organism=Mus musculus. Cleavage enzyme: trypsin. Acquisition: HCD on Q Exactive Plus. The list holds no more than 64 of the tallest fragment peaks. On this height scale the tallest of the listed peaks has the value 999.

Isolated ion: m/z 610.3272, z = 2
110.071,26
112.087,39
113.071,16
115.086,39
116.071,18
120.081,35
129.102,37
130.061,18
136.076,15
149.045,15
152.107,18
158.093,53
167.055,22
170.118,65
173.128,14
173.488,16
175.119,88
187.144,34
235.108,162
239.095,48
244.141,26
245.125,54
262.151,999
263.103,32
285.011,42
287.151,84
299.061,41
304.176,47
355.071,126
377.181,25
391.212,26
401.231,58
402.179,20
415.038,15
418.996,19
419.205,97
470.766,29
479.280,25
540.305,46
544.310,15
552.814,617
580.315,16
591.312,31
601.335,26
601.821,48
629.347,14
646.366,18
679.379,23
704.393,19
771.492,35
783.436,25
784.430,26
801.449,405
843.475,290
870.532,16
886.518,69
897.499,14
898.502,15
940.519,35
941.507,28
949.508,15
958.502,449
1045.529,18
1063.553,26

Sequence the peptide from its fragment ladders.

Precursor at m/z 610.3272 and 2+, hence neutral mass 1218.640 Da.

y ladder, read from the C-terminal end, beginning with water plus a proton (19.018):
y1 175.119: +156.101 = R
y2 262.151: +87.032 = S
y3 377.181: +115.030 = D
y ion 591.312: +214.131 = a gap (could be L/I + T, in either order)
y ion 704.393: +113.081 = L/I
y ion 801.449: +97.056 = P
Last y ion to MH+: 418.20 = an open gap

b-ion series, N-terminus onward, starting at 1.007 (a proton):
b2 263.103: +262.096 = a gap (could be D + F, or M + M, in either order)
b3 419.205: +156.102 = R
b5 629.347: +210.142 = a gap (could be L/I + P, in either order)
b ion 843.475: +214.128 = a gap (could be L/I + T, in either order)
b ion 958.502: +115.027 = D
b ion 1045.529: +87.027 = S
Subtract the last b ion from the whole peptide (MH+, less water): 156.11 = R

Partial sequence: [gap 262.096]RPL[gap 214.128]DSR. Read L as L or I.

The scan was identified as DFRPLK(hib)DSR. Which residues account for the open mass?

DF accounts for the 262.096 gap (calc. 262.095).
K(hib) accounts for the 214.128 gap (calc. 214.132).
Its calculated mass is 1218.636 Da, and the precursor gives 1218.640.

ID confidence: 90%
Peak labels: 112.087 -> immonium R-17, 120.081 -> immonium F, 158.093 -> y1-17, 175.119 -> y1, 235.108 -> a2, 244.141 -> y2-18, 245.125 -> y2-17, 262.151 -> y2, 263.103 -> b2, 287.151 -> y4-18(2+), 304.176 -> internal-FR, 377.181 -> y3, 391.212 -> a3, 401.231 -> y6(2+), 402.179 -> b3-17, 419.205 -> b3, 470.766 -> y7-17(2+), 479.280 -> y7(2+), 540.305 -> internal-PLK(hib)D, 552.814 -> y8(2+), 591.312 -> y4, 629.347 -> b5, 704.393 -> y5, 783.436 -> y6-18, 801.449 -> y6, 843.475 -> b6, 940.519 -> y7-17, 958.502 -> b7, 1045.529 -> b8